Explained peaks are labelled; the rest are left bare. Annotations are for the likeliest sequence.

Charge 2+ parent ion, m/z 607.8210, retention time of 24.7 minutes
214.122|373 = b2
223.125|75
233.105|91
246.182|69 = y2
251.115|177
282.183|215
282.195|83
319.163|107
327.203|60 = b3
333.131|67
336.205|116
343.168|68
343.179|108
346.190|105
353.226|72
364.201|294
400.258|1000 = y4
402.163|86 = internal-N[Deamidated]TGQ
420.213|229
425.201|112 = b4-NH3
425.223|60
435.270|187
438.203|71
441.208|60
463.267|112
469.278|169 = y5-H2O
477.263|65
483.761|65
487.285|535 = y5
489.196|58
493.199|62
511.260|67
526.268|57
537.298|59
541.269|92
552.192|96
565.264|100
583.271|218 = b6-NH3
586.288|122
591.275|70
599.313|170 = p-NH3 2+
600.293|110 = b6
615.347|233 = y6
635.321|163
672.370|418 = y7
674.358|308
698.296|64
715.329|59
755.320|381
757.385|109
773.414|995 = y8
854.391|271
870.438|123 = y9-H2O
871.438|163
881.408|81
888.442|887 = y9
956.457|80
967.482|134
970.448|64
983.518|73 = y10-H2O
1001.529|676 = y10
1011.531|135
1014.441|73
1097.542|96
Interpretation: VNLN[Deamidated]TGQSPGVK [0.99]
Modified residues: deamidation on N4; Chemical formula: C51H87N15O19; Error: -2.3 ppm; Explained intensity: 54%; Bond coverage: 8 of 11; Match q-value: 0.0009

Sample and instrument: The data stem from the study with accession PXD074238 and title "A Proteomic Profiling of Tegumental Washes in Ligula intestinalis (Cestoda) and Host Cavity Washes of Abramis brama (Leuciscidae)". The sample: extract: PBS wash with protease inhibitors. Proteolytic enzyme: trypsin. The spectra were recorded on timsTOF Pro.